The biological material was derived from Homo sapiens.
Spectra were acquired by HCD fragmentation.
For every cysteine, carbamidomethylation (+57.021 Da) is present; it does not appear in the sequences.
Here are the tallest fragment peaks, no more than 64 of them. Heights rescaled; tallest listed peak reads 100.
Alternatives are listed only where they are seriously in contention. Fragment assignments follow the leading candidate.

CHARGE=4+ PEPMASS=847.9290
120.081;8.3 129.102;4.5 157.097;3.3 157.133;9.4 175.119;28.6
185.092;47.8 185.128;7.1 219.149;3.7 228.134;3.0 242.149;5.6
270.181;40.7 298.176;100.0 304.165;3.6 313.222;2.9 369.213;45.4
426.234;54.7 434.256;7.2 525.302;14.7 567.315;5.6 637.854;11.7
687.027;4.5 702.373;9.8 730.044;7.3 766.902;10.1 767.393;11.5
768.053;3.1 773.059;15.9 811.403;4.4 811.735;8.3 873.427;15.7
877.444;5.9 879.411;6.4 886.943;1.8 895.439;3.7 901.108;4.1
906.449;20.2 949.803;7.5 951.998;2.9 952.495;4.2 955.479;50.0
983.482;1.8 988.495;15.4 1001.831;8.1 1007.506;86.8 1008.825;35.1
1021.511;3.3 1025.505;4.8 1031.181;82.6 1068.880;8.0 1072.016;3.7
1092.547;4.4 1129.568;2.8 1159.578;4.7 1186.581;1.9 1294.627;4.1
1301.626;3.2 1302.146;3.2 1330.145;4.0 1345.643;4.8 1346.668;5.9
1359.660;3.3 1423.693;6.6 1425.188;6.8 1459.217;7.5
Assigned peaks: 175.119 = y1 | 434.256 = y3 | 877.444 = y7 | 637.854 = y10 2+ | 702.373 = y11 2+ | 766.902 = y12 2+ | 895.439 = y14 2+ | 951.998 = y15 2+ | 687.027 = y16 3+ | 730.044 = y17 3+ | 773.059 = y18 3+ | 811.403 = y19 3+ | 873.427 = y20 3+ | 906.449 = y21 3+ | 955.479 = y22 3+ | 988.495 = y23 3+ | 1007.506 = y24 3+ | 1031.181 = y25 3+ | 1068.880 = y26 3+ | 1092.547 = y27 3+ | 185.092 = b2 | 298.176 = b3 | 369.213 = b4 | 426.234 = b5 | 525.302 = b6 | 886.943 = y14-NH3 2+ | 1021.511 = y16-NH3 2+ | 1423.693 = y22-H2O 2+ | 157.097 = a2 | 270.181 = a3 | 157.133 = AL-CO internal | 185.128 = AL internal | 228.134 = IN internal | 242.149 = IQ internal | 304.165 = GVF internal | 120.081 = imm. F | 811.735 = y19 3+ M+1 | 952.495 = y15 2+ M+1
Candidate sequences:
* [+42.0106]-AALAGVFVWDEERIQEEELQRSINEMKR (confidence 0.99)
Molecular formula: C147H234N42O48S; Calculated mass: 3387.6881 Da; Species: Homo sapiens; Residues whose order the peaks leave open: Q15-E16, L19-R21, S22-E25, M26-K27